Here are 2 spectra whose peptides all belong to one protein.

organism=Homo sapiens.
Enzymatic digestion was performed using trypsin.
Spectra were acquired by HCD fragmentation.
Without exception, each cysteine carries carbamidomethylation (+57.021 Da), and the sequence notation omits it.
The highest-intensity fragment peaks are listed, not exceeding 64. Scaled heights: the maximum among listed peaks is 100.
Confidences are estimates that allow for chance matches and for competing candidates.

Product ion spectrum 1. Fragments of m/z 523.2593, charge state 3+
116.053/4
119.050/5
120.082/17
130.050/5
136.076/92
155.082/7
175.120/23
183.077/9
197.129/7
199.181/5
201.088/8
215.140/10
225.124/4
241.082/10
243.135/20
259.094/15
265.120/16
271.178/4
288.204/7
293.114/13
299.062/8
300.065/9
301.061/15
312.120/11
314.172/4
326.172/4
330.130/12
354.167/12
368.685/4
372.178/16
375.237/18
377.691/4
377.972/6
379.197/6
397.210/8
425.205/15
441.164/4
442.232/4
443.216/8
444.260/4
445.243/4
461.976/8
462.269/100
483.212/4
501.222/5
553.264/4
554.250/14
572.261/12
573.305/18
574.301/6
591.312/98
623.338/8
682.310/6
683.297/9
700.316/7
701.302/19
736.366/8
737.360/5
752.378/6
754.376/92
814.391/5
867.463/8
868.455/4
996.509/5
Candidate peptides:
- Q[+0.9840]AELEEIYESSIR - 99%
Identified fragments:
mz,ion
136.08,immonium Y
175.12,y1
183.08,b2-H2O
201.09,b2
215.14,internal-EL-CO
225.12,internal-EL-H2O
241.08,internal-EE-H2O
243.14,internal-EL
259.09,internal-EE
265.12,internal-YE-CO
271.18,y2-NH3
288.20,y2
293.11,internal-YE
312.12,b3-H2O
314.17,internal-AEL
330.13,b3
354.17,internal-ELE-H2O
368.69,y6-H2O²⁺
372.18,internal-ELE
375.24,y3
377.69,y6²⁺
425.21,b4-H2O
443.22,b4
444.26,y4-H2O
445.24,y4-NH3
462.27,y4
501.22,internal-ELEE
554.25,b5-H2O
572.26,b5
573.31,y5-H2O
591.31,y5
683.30,b6-H2O
701.30,b6
736.37,y6-H2O
754.38,y6
814.39,b7
867.46,y7
996.51,y8

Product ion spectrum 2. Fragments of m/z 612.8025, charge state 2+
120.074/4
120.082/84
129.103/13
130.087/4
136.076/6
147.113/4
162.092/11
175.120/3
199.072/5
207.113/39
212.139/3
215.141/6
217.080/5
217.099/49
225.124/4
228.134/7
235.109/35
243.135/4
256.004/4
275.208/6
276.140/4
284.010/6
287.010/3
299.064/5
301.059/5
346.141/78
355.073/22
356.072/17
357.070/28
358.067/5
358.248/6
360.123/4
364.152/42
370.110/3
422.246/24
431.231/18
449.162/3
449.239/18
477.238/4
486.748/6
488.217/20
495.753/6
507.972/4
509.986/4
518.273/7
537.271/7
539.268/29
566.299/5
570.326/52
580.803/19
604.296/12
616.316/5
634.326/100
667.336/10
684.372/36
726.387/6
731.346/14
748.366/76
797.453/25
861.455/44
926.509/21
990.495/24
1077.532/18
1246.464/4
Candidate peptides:
- FSEINPDM[+15.9949]KK - 99%
Identified fragments:
mz,ion
120.08,immonium F
129.10,y1-H2O
130.09,y1-NH3
147.11,y1
207.11,a2
215.14,internal-EI-CO
217.10,b2-H2O
225.12,internal-EI-H2O
228.13,internal-IN
235.11,b2
243.14,internal-EI
275.21,y2
276.14,internal-M[+15.9949]K
346.14,b3-H2O
358.25,y3-CH4SO
360.12,internal-PDM[+15.9949]
364.15,b3
422.25,y3
431.23,y7²⁺
449.24,a4
477.24,b4
486.75,y8-H2O²⁺
488.22,internal-PDM[+15.9949]K
495.75,y8²⁺
537.27,y4
539.27,y9²⁺
570.33,y5-CH4SO
580.80,precursor-CH4SO²⁺
616.32,y5-H2O
634.33,y5
684.37,y6-CH4SO
731.35,y6-NH3
748.37,y6
797.45,y7-CH4SO
861.46,y7
990.50,y8
1077.53,y9

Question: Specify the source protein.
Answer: Adhesion G protein-coupled receptor E5 (ADGRE5, P48960).

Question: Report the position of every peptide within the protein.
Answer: QAELEEIYESSIR (423-435), FSEINPDMKK (722-731).

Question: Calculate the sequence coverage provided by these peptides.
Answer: Residue count: 23 covered of 835 total (3%).